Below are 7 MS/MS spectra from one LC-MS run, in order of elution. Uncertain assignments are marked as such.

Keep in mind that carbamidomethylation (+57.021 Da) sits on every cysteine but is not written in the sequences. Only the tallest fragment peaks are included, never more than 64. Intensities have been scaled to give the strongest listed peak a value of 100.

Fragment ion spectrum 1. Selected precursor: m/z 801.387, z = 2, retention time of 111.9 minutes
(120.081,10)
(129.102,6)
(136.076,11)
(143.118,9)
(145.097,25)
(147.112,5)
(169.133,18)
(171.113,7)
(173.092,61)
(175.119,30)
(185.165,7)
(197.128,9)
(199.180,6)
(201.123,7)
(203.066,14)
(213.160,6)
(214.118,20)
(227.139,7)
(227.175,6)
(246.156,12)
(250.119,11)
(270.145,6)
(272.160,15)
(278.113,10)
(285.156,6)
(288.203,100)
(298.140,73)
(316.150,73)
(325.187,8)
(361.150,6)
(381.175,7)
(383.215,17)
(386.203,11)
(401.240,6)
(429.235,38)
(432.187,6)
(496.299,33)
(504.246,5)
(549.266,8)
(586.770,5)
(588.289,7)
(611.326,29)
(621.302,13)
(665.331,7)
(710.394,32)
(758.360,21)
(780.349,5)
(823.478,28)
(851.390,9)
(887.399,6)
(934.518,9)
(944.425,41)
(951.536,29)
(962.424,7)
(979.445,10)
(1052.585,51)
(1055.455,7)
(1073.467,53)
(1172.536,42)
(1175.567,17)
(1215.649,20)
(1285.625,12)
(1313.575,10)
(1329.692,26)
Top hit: DSLLVEGEHSMDLR as its M+1 isotope
Assignment confidence: 99%
Mods: none
Molecular formula: C66H109N19O25S
Matched intensity: 48%
Neutral mass: 1600.759 Da (M+1 peak)
Residues the ladder does not order: D1-S2, S10-D12
Peak assignments: 175.119 (y1) | 288.203 (y2) | 621.302 (y5) | 758.360 (y6) | 887.399 (y7) | 944.425 (y8) | 1073.467 (y9) | 1172.536 (y10) | 586.770 (y10++) | 1285.625 (y11) | 203.066 (b2) | 316.150 (b3) | 429.235 (b4) | 1313.575 (b12) | 386.203 (y3-NH3) | 1055.455 (y9-H2O) | 298.140 (b3-H2O) | 401.240 (a4) | 185.165 (int. LV-CO) | 199.180 (int. LL-CO) | 201.123 (int. SL) | 213.160 (int. LV) | 227.175 (int. LL)

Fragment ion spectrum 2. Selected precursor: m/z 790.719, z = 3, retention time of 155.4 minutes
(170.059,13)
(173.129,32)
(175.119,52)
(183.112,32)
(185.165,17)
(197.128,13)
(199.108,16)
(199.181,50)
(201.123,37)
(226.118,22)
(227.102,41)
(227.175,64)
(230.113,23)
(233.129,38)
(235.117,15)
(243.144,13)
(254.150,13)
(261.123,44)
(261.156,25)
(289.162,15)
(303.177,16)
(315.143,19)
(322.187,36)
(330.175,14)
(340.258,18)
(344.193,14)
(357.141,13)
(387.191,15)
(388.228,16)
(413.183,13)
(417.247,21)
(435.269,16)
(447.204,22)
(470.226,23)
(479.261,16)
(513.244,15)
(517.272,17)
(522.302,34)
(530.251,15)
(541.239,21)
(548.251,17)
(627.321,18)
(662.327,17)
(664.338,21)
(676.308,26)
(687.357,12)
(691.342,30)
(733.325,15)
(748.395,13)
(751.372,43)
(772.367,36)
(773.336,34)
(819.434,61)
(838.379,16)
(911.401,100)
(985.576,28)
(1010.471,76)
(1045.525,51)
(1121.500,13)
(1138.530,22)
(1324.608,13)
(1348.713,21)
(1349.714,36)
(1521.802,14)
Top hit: ALHISPEAPEWQVCSFEVNR as its M+1 isotope
Assignment confidence: 99%
Mods: only the fixed ones
Molecular formula: C105H157N29O32S
Matched intensity: 39%
Neutral mass: 2369.135 Da (M+1 peak)
Residues the ladder does not order: A1-H3, P6-E7, P9-E10
Peak assignments: 175.119 (y1) | 289.162 (y2) | 388.228 (y3) | 517.272 (y4) | 664.338 (y5) | 751.372 (y6) | 911.401 (y7) | 1010.471 (y8) | 1138.530 (y9) | 1324.608 (y10) | 322.187 (b3) | 435.269 (b4) | 522.302 (b5) | 748.395 (b7) | 819.434 (b8) | 1045.525 (b10) | 447.204 (y7-H2O++) | 1121.500 (y9-NH3) | 413.183 (int. PEW) | 541.239 (int. PEWQ)

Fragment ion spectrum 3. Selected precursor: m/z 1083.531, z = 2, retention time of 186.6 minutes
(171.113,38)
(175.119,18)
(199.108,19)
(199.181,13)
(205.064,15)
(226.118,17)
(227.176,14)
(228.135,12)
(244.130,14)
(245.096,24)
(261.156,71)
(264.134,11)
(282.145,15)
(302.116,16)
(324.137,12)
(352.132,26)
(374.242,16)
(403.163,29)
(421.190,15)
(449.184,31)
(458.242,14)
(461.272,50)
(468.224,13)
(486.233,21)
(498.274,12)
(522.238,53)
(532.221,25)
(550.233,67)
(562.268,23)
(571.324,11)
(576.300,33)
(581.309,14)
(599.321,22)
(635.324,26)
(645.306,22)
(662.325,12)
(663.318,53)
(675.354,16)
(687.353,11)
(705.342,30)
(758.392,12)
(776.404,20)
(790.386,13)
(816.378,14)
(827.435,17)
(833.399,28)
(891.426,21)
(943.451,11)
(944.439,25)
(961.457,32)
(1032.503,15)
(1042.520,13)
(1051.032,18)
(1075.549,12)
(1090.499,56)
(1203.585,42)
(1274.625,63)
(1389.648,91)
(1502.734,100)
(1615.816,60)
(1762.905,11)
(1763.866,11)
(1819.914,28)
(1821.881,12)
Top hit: TPM(ox)GFILDALEQQEDSINK as its M+1 isotope
Assignment confidence: 99%
Mods: oxidation on M3
Molecular formula: C93H149N23O34S
Matched intensity: 85%
Neutral mass: 2165.047 Da (M+1 peak)
Residues the ladder does not order: N18-K19
Peak assignments: 261.156 (y2) | 374.242 (y3) | 461.272 (y4) | 576.300 (y5) | 705.342 (y6) | 833.399 (y7) | 961.457 (y8) | 1090.499 (y9) | 1203.585 (y10) | 1274.625 (y11) | 1389.648 (y12) | 1502.734 (y13) | 1615.816 (y14) | 1819.914 (y16) | 1032.503 (y18++) | 199.108 (b2) | 403.163 (b4) | 550.233 (b5) | 663.318 (b6) | 776.404 (b7) | 891.426 (b8) | 1075.549 (b10) | 244.130 (y2-NH3) | 816.378 (y7-NH3) | 943.451 (y8-H2O) | 282.145 (b3-CH4SO) | 486.233 (b5-CH4SO) | 532.221 (b5-H2O) | 599.321 (b6-CH4SO) | 645.306 (b6-H2O) | 758.392 (b7-H2O) | 827.435 (b8-CH4SO) | 171.113 (a2) | 522.238 (a5) | 635.324 (a6) | 1051.032 (prec-CH4SO++) | 199.181 (int. IL-CO) | 205.064 (int. M(ox)G) | 227.176 (int. IL) | 228.135 (int. IN) | 245.096 (int. PM(ox)) | 302.116 (int. PM(ox)G) | 352.132 (int. M(ox)GF) | 449.184 (int. PM(ox)GF) | 562.268 (int. PM(ox)GFI) | 675.354 (int. PM(ox)GFIL)

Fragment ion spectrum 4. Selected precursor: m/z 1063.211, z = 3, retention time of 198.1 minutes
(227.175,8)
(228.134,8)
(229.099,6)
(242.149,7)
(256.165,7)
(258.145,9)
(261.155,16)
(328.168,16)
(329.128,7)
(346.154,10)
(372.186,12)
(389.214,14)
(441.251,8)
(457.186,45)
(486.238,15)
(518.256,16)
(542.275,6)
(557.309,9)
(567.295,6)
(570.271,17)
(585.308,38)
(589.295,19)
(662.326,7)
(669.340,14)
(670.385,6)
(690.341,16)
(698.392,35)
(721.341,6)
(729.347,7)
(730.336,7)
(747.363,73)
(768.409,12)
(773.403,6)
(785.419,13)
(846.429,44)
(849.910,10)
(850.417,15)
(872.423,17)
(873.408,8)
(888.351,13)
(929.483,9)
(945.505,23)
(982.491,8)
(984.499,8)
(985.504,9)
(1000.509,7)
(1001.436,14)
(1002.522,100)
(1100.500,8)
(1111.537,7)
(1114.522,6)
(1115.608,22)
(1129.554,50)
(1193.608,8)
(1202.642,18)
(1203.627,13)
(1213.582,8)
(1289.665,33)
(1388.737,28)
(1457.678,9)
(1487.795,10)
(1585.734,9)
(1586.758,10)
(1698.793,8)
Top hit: SGLPMVLSGSAEPCAQLVVSSIGVVGTAEQNK as its M+2 isotope
Assignment confidence: 99%
Mods: only the fixed ones
Molecular formula: C135H229N37O47S2
Matched intensity: 80%
Neutral mass: 3186.611 Da (M+2 peak)
Residues the ladder does not order: S1-L3, P4-M5, G9-S10, P13-A15, N31-K32
Peak assignments: 261.155 (y2) | 389.214 (y3) | 518.256 (y4) | 589.295 (y5) | 690.341 (y6) | 747.363 (y7) | 846.429 (y8) | 945.505 (y9) | 1002.522 (y10) | 1115.608 (y11) | 1202.642 (y12) | 1289.665 (y13) | 1388.737 (y14) | 1487.795 (y15) | 258.145 (b3) | 486.238 (b5) | 585.308 (b6) | 698.392 (b7) | 785.419 (b8) | 929.483 (b10) | 1000.509 (b11) | 1129.554 (b12) | 1457.678 (b15) | 1585.734 (b16) | 372.186 (y3-NH3) | 729.347 (y7-H2O) | 730.336 (y7-NH3) | 984.499 (y10-H2O) | 985.504 (y10-NH3) | 567.295 (b6-H2O) | 982.491 (b11-H2O) | 1111.537 (b12-H2O) | 557.309 (a6) | 229.099 (int. PM) | 242.149 (int. QL) | 256.165 (int. GVV) | 328.168 (int. PMV) | 329.128 (int. PCA) | 441.251 (int. LPMV) | 457.186 (int. PCAQ) | 570.271 (int. PCAQL) | 669.340 (int. PCAQLV)

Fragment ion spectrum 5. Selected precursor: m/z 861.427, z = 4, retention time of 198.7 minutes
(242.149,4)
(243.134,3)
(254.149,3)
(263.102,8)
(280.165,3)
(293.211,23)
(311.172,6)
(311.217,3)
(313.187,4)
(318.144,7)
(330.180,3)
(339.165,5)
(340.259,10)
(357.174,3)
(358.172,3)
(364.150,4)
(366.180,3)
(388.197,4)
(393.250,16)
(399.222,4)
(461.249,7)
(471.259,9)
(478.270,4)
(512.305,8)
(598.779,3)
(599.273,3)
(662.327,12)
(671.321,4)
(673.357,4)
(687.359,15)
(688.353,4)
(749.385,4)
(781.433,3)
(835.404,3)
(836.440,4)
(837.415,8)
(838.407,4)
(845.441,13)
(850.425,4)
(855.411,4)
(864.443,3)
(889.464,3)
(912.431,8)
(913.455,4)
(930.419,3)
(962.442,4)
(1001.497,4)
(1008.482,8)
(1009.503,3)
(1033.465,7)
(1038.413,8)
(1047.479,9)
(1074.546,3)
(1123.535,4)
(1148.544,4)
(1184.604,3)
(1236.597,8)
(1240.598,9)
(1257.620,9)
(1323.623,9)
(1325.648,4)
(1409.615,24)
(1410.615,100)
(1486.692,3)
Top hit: IN(deam)HVFNHFADVEFLSALYSLDGDCRPYLK as its M+1 isotope
Assignment confidence: 55%
Alternative assignments: INHVFNHFADVEFLSALYSLDGDCRPYLK as its M+2 isotope - 20%; INHVFN(deam)HFADVEFLSALYSLDGDCRPYLK as its M+1 isotope - 10%
Neutral mass: 3441.679 Da (M+1 peak)
Peak assignments, taking the likeliest candidate: 836.440 (y6) | 1008.482 (y8) | 1123.535 (y9) | 1236.597 (y10) | 1323.623 (y11) | 662.327 (y11++) | 1486.692 (y12) | 1009.503 (y17++) | 749.385 (y19+++) | 366.180 (b3) | 598.779 (b10++)

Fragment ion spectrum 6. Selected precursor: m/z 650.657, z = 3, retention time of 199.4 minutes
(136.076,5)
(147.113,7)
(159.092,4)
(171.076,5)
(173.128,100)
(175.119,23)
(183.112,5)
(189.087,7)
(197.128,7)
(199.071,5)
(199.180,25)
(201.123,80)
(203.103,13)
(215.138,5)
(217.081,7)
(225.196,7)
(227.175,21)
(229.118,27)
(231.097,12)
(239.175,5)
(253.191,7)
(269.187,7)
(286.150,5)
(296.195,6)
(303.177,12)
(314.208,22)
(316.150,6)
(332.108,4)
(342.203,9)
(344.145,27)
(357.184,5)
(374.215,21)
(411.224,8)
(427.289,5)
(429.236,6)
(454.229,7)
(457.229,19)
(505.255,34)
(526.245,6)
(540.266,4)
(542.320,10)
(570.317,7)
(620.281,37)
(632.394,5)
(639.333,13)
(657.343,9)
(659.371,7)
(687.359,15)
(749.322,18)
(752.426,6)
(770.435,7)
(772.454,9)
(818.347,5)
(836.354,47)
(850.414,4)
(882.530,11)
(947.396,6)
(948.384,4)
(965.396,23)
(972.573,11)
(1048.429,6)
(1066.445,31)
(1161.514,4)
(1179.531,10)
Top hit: SLLLDDLLTESEDMAQR as its M+1 isotope
Assignment confidence: 99%
Mods: none
Molecular formula: C81H137N21O32S
Matched intensity: 82%
Neutral mass: 1948.949 Da (M+1 peak)
Residues the ladder does not order: S1-L2
Peak assignments: 175.119 (y1) | 303.177 (y2) | 374.215 (y3) | 505.255 (y4) | 620.281 (y5) | 749.322 (y6) | 836.354 (y7) | 965.396 (y8) | 1066.445 (y9) | 1179.531 (y10) | 201.123 (b2) | 314.208 (b3) | 427.289 (b4) | 542.320 (b5) | 657.343 (b6) | 770.435 (b7) | 286.150 (y2-NH3) | 357.184 (y3-NH3) | 818.347 (y7-H2O) | 947.396 (y8-H2O) | 1048.429 (y9-H2O) | 1161.514 (y10-H2O) | 183.112 (b2-H2O) | 296.195 (b3-H2O) | 639.333 (b6-H2O) | 752.426 (b7-H2O) | 173.128 (a2) | 189.087 (int. ES-CO) | 197.128 (int. LT-H2O) | 199.071 (int. ES-H2O) | 199.180 (int. LL-CO) | 203.103 (int. TE-CO) | 215.138 (int. LT) | 217.081 (int. ES) | 227.175 (int. LL) | 229.118 (int. LD) | 231.097 (int. TE) | 332.108 (int. SED) | 342.203 (int. LLD) | 344.145 (int. LDD) | 457.229 (int. LLDD)

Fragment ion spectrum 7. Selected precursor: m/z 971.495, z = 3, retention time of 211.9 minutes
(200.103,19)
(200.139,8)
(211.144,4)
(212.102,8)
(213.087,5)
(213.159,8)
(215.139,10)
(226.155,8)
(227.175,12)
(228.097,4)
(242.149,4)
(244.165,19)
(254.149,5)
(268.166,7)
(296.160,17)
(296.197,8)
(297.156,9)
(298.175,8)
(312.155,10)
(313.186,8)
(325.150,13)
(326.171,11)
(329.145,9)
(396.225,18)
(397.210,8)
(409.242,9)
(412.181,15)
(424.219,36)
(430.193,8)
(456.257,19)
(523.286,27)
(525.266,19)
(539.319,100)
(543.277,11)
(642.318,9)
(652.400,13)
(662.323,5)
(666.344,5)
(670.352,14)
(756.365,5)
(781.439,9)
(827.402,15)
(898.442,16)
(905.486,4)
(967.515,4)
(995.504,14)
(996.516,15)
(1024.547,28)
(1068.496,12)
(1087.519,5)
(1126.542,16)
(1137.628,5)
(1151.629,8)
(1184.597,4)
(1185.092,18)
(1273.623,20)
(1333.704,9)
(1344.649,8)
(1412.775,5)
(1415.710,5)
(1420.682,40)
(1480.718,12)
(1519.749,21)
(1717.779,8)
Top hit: AQETLPPTIQEWTDYLGWELPPTPK as its M+2 isotope
Assignment confidence: 98%
Mods: none
Molecular formula: C136H200N30O41
Matched intensity: 39%
Neutral mass: 2911.463 Da (M+2 peak)
Residues the ladder does not order: A1-Q2, P6-T13, D14-Y15, P21-T23, P24-K25
Peak assignments: 244.165 (y2) | 539.319 (y5) | 652.400 (y6) | 781.439 (y7) | 967.515 (y8) | 1024.547 (y9) | 1137.628 (y10) | 1415.710 (y12) | 1184.597 (y20++) | 200.103 (b2) | 329.145 (b3) | 430.193 (b4) | 543.277 (b5) | 226.155 (y2-H2O) | 412.181 (b4-H2O) | 525.266 (b5-H2O) | 296.160 (int. PPT) | 409.242 (int. TLPP) | 666.344 (int. PPTIQE) | 1185.092 (y20++ isotope)

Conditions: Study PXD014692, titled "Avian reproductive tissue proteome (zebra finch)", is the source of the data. The specimen is from Taeniopygia guttata. Gonads dounced in RIPA buffer, 150 µg protein run on NuPAGE gel, 4 molecular-weight fractions per sample, in-gel trypsin digestion, StageTip desalting; EASY-nLC 1200 C18 215-min gradient, Q Exactive HF Top20 DDA, MaxQuant LFQ. Sample details: run type: fraction series; extract: RIPA buffer protein extract, SDS-PAGE in-gel tryptic digest. Protein cleavage by trypsin. Ions fragmented via HCD.